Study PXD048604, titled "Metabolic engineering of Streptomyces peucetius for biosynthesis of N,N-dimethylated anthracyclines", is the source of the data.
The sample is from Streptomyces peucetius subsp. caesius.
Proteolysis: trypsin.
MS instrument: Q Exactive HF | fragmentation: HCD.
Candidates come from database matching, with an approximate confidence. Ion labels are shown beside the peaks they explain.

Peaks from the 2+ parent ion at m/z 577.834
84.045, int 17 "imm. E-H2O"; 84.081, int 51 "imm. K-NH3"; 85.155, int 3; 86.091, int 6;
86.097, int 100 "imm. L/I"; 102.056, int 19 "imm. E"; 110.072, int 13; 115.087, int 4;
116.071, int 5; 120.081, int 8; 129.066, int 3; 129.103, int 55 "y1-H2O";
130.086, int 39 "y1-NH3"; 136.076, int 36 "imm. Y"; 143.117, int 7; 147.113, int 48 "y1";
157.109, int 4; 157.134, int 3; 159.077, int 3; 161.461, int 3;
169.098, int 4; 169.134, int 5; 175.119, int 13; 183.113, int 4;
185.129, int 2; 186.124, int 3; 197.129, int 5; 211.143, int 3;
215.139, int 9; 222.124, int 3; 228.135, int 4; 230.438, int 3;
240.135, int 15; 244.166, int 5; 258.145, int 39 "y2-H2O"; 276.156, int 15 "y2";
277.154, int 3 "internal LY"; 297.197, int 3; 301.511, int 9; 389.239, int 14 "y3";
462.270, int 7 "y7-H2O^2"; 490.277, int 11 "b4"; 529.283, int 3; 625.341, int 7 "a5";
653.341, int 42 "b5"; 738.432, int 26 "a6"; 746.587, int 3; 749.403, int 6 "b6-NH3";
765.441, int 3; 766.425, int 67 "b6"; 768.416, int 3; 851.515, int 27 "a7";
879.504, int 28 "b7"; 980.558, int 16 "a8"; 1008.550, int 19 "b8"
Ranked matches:
1) RGLYYLLEK (high, 99%)
PTMs: none; Molecular formula: C55H87N13O14; Calculated mass: 1153.6495 Da; Explained intensity: 81%; Bond coverage: 5 of 8; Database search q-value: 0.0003; From protein: Pup--protein ligase (pafA, A0ABY6I4L8); Protein's organism: Streptomyces peucetius; Neutral mass: 1153.653 Da; Order not shown by the fragments: R1-Y4